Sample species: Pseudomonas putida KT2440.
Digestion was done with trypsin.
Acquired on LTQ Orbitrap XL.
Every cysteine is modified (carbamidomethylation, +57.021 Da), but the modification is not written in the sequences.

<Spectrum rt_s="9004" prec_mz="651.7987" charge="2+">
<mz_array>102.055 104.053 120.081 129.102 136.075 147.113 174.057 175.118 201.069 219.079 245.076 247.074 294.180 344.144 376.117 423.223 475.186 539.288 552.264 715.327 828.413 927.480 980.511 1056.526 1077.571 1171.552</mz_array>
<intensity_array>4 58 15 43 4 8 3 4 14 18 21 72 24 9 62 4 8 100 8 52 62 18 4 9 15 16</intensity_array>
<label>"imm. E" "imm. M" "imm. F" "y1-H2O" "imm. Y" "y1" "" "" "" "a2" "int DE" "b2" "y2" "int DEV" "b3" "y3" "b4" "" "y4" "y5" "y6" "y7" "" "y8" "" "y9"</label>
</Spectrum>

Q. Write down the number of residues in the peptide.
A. Residues: 10.

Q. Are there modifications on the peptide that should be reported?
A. No, nothing to report.

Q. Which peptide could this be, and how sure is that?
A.
  MDEVIYEEFK [99%]